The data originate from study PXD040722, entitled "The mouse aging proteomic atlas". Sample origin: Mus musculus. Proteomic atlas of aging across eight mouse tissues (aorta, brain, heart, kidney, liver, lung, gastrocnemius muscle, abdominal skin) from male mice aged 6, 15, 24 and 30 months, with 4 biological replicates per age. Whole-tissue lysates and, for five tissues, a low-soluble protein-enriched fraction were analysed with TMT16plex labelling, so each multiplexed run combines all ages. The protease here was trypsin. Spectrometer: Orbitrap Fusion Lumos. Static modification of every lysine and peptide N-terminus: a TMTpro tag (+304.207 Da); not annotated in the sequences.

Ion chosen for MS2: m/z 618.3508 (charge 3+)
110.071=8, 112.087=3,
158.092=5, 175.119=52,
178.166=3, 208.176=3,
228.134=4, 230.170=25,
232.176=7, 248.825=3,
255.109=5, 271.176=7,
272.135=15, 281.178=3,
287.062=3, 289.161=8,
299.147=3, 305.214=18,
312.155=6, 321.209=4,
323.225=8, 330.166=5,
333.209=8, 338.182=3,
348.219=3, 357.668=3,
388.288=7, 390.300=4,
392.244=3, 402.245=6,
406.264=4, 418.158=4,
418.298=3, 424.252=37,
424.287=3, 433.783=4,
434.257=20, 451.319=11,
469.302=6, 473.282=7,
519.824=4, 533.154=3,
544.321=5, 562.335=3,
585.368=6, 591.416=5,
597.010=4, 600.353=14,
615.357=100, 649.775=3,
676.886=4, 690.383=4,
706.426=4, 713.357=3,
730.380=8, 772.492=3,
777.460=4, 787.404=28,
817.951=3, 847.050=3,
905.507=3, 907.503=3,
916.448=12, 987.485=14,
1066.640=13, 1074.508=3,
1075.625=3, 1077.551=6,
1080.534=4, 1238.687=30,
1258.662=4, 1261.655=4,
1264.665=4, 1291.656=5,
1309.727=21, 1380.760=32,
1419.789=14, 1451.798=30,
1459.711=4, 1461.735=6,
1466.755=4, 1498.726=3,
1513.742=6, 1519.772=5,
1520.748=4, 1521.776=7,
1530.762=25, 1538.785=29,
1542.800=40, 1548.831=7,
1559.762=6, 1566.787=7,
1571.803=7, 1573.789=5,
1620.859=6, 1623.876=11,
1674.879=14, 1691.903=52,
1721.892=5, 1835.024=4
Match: EKAEGDAAALNR (0.99)
Modifications: only the fixed ones
Chemical formula: C66[13C]14H135N19[15N]4O26
Monoisotopic mass: 1852.0300 Da
Mass error: +0.3 ppm
Explained intensity: 46%
Backbone bonds with an ion: 11 of 11
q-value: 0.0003
From protein: Tropomyosin alpha-4 chain (Tpm4, Q6IRU2)
Protein's organism: Mus musculus
Measured neutral mass: 1852.031 Da
Order not shown by the fragments: none
Ions assigned:
y1 175.119
y2 289.161
y3 402.245
y4 473.282
y5 544.321
y6 615.357
y7 730.380
y8 787.404
y9 916.448
y10 987.485
y11 1419.789
b1 434.257
b2++ 433.783
b3++ 469.302
b4 1066.640
b5++ 562.335
b6 1238.687
b7 1309.727
b8 1380.760
b9 1451.798
y1-NH3 158.092
y2-NH3 272.135
y7-NH3 713.357
a1 406.264
internal-LN 228.134
imm R-NH3 112.087
whole tag 305.214